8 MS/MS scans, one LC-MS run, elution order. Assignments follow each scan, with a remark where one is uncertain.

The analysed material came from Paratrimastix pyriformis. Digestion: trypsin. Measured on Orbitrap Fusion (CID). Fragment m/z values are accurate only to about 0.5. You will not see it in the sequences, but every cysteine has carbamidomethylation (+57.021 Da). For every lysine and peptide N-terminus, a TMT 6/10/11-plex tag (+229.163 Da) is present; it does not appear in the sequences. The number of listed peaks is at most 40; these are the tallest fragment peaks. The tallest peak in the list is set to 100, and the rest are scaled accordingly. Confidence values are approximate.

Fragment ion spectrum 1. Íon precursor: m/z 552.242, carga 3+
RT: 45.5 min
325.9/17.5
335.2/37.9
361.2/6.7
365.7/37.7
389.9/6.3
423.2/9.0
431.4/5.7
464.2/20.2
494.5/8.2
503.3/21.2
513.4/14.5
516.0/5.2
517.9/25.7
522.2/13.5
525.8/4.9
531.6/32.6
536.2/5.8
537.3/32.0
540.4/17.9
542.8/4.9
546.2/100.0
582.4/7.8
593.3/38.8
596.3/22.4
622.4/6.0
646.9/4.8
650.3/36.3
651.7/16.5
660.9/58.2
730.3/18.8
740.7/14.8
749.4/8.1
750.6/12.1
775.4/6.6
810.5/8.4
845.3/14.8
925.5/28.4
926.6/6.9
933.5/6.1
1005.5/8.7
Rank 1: SYGICDHEECR
Probability correct: 0.99
Monoisotopic mass: 1653.7078 Da
Matched intensity: 75%
Protein match: 40S ribosomal protein S15a (PAPYR_7489, A0ABQ8UJZ8)
Assignments: b4++ at 325.9; y2 at 335.2; y5++ at 365.7; y6++ at 423.2; y3 at 464.2; y7++ at 503.3; b7++ at 531.6; b3 at 537.3; p-H2O+++ at 546.2; y4 at 593.3; b8++ at 596.3; a4 at 622.4; b4 at 650.3; b9++ at 660.9; y5 at 730.3; b10++ at 740.7; b5 at 810.5; y6 at 845.3; b6 at 925.5; b6 13C at 926.6

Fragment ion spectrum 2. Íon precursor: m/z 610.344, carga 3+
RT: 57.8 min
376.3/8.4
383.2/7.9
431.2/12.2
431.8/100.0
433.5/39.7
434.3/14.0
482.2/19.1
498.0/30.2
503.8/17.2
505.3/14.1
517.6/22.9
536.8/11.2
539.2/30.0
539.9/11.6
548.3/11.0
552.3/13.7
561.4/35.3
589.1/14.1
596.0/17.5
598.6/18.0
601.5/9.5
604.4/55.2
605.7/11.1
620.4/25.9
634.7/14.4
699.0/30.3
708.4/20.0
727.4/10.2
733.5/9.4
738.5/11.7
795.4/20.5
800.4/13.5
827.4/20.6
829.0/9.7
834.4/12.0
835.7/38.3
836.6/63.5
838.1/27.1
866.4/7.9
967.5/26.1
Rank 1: KCDTASFQGK
Probability correct: 0.99
Monoisotopic mass: 1828.0122 Da
Matched intensity: 48%
Protein match: Kinesin-like protein (PAPYR_8701, A0ABQ8UFJ9)
Assignments: y1 at 376.3; b3++ at 431.8; y6++ at 433.5; b4++ at 482.2; b5++ at 517.6; b6-H2O++ at 552.3; y3 at 561.4; p-H2O+++ at 604.4; b8++ at 699.0; y4 at 708.4; b9++ at 727.4; y5 at 795.4; a3 at 834.4; y6 at 866.4; y7 at 967.5

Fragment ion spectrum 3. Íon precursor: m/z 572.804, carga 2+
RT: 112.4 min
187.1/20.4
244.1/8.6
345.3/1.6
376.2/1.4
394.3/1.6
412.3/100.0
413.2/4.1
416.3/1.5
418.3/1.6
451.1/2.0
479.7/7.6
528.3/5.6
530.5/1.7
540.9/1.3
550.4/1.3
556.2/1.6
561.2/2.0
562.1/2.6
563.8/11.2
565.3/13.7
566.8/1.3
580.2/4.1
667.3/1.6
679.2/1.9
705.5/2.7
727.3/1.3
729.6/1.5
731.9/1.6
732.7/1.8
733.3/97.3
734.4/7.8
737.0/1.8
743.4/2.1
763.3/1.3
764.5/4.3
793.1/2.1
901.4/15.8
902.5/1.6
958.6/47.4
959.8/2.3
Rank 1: MGFPAPAGPA
Probability correct: 0.99
Monoisotopic mass: 1143.5950 Da
Matched intensity: 85%
Protein match: Narbonolide/10-deoxymethynolide synthase PikA1 (PAPYR_8948, A0ABQ8U9J5)
Assignments: y2 at 187.1; y3 at 244.1; y5 at 412.3; y5 13C at 413.2; p-H2O++ at 563.8; b3 at 565.3; y7 at 580.2; a5 at 705.5; b5 at 733.3; b5 13C at 734.4; b7 at 901.4; b7 13C at 902.5; b8 at 958.6

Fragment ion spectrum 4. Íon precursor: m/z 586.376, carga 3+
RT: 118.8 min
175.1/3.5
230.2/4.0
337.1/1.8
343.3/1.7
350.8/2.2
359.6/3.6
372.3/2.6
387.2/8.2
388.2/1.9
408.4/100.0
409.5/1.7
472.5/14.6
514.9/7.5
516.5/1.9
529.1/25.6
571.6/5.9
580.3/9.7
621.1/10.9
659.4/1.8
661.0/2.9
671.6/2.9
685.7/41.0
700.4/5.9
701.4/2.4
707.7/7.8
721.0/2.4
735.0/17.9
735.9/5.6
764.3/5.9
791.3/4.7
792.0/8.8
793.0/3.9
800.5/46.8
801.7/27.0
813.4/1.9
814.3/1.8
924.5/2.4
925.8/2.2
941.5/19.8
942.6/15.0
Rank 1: IKDQLIAEVLR selected as M+1
Probability correct: 0.99
Monoisotopic mass: 1755.1024 Da
Matched intensity: 66%
Protein match: Importin alpha re-exporter (PAPYR_7911, A0ABQ8UGG4)
Assignments: y1 at 175.1; b1 at 343.3; y3 at 387.2; y3 13C at 388.2; b3++ at 408.4; b4++ at 472.5; b5++ or y9++ at 529.1; p-H2O+++ at 580.3; b7++ at 621.1; b8++ at 685.7; y6 at 700.4; y6 13C at 701.4; y10++ at 707.7; b9++ at 735.0; y8-NH3 at 924.5; y8 at 941.5; y8 13C at 942.6

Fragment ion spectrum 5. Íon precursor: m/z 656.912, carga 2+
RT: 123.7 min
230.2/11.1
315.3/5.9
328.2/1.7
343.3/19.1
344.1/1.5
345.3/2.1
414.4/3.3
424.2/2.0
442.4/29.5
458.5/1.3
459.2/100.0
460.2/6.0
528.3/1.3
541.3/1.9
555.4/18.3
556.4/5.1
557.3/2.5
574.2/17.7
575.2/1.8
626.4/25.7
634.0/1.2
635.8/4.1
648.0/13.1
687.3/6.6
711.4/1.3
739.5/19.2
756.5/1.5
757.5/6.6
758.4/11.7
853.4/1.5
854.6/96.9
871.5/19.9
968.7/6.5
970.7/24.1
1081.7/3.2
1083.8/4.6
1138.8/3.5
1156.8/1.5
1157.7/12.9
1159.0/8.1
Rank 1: LVLALN(+0.98)NLGR
Probability correct: 0.80
Alternative assignments: LVLALNN(+0.98)LGR 0.20
The peaks do not settle the modification site.
Protein match: Ubiquitinconjugating enzyme subfamily protein (PAPYR_6789, A0ABQ8UK41)
Assignments (top candidate): a1 at 315.3; y3-NH3 at 328.2; b1 at 343.3; y3 at 345.3; a2 at 414.4; b2 at 442.4; y4 at 459.2; y4 13C at 460.2; b3 at 555.4; y5 at 574.2; y5 13C at 575.2; b4 at 626.4; p-H2O++ at 648.0; y6 at 687.3; b5 at 739.5; y7 at 758.4; b6 at 854.6; y8 at 871.5; b7 at 968.7; y9 at 970.7; b8 at 1081.7; b9 at 1138.8

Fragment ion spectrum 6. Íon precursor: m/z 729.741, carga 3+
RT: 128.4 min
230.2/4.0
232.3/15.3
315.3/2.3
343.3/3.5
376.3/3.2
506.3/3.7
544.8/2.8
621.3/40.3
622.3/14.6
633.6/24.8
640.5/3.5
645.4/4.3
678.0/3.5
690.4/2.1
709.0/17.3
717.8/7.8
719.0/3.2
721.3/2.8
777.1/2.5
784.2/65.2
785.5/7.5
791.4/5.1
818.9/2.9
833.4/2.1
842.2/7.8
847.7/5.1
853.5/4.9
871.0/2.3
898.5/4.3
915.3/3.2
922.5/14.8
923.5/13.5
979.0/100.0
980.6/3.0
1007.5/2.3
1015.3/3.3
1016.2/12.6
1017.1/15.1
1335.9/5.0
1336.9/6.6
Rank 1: IYN(+0.98)GMVKPAFIFDGR
Probability correct: 0.98
Monoisotopic mass: 2186.1964 Da
Matched intensity: 67%
Protein match: UDP-glucose 6-dehydrogenase (PAPYR_48, A0ABQ8UUQ9)
Assignments: y2 at 232.3; a1 at 315.3; b1 at 343.3; b2 at 506.3; b3 at 621.3; b3 13C at 622.3; b7++ at 633.6; y9++ at 640.5; y10++ at 690.4; y12++ at 784.2; b5-H2O at 791.4; b11++ at 847.7; y8 at 922.5; b13++ at 979.0

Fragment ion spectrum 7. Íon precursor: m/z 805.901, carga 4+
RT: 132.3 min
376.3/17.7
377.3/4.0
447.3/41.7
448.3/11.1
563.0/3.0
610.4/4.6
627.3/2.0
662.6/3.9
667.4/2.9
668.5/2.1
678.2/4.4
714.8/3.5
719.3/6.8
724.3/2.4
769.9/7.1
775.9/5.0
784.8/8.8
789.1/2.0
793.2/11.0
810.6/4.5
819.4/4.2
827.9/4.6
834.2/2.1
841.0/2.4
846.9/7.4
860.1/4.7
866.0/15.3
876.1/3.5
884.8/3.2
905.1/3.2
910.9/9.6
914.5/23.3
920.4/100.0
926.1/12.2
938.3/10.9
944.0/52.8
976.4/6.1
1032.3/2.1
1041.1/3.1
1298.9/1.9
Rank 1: DQIESM(+15.99)GGEFLTVNVTEDGNGGGGYAK selected as M+1
Probability correct: 0.40
Alternative assignments: DQIESM(+15.99)GGEFLTVNVTEDGN(+0.98)GGGGYAK 0.35; DQIESM(+15.99)GGEFLTVN(+0.98)VTEDGNGGGGYAK 0.10
The extra dalton could be deamidation or an isotope peak.
Protein match: NAD(P) transhydrogenase, mitochondrial (PAPYR_8461, B0F474)
Assignments (top candidate): y1 at 376.3; y1 13C at 377.3; y2 at 447.3; y2 13C at 448.3; y10++ at 563.0; y3 at 610.4; y11++ at 627.3; y4 at 667.4; y5 at 724.3; y14++ at 784.8; y15++ at 834.2

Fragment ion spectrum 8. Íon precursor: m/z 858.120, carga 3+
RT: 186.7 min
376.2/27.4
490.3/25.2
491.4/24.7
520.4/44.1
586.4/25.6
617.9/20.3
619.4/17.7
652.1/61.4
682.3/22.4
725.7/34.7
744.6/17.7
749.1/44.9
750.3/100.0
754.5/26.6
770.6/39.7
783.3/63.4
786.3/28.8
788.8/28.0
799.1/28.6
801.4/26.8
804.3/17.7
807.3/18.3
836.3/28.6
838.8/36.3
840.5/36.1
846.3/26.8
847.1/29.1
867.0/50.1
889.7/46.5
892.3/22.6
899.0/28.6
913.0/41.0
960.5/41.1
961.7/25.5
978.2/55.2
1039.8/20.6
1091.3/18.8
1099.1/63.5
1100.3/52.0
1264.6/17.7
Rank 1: FIMEPITQIFDCVMQNK
Probability correct: 0.85
Monoisotopic mass: 2571.3305 Da
Matched intensity: 42%
Assignments: y1 at 376.2; y2 or b2 at 490.3; b8-H2O++ at 586.4; b9++ at 652.1; b10++ at 725.7; y4 at 749.1; b4 at 750.3; b11++ at 783.3; y11++ at 807.3; b6 at 960.5; b6 13C at 961.7; b14++ at 978.2; b16++ at 1099.1